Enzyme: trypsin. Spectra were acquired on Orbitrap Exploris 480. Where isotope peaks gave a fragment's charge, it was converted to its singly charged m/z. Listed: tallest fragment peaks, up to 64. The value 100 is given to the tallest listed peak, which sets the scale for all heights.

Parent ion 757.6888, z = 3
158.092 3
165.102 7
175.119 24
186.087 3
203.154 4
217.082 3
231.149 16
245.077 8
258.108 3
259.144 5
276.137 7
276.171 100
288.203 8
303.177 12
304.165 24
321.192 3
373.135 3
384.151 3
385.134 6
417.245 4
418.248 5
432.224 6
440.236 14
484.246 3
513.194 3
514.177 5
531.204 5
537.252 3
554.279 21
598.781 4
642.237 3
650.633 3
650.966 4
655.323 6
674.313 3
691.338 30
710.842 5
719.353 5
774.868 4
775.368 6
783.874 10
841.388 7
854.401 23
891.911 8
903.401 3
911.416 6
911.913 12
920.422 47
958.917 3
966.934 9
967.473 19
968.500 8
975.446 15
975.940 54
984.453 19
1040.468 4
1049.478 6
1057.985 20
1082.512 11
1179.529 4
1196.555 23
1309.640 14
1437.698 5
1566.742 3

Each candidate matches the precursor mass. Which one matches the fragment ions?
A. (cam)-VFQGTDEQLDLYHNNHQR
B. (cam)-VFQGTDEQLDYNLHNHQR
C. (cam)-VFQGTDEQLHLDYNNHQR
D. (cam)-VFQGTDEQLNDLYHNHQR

(cam)-VFQGTDEQLNDLYHNHQR, listed as D.

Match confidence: 85%
Marked peaks: {"276.171": "a2", "975.940": "b16-H2O++", "920.422": "y15++", "691.338": "y5", "304.165": "b2", "175.119": "y1", "1196.555": "y9", "854.401": "y6", "554.279": "y4", "1057.985": "y17++", "984.453": "y16++", "975.446": "y16-H2O++", "1309.640": "y10", "440.236": "y3", "911.913": "y15-NH3++", "303.177": "y2", "1082.512": "y8", "783.874": "y12++", "245.077": "internal DE", "891.911": "y14++", "841.388": "y13++", "276.137": "internal FQ", "655.323": "y10++", "911.416": "y15-H2O++", "775.368": "y12-NH3++", "432.224": "b3", "1049.478": "y17-NH3++", "1437.698": "y11", "719.353": "y11++", "710.842": "y11-NH3++", "774.868": "y12-H2O++", "598.781": "y9++", "1040.468": "b17-NH3++", "1179.529": "y9-NH3", "484.246": "y7++", "537.252": "y4-NH3", "186.087": "internal QG", "158.092": "y1-NH3", "217.082": "internal TD", "373.135": "internal DEQ", "674.313": "y5-NH3", "1566.742": "y12", "258.108": "internal EQ"}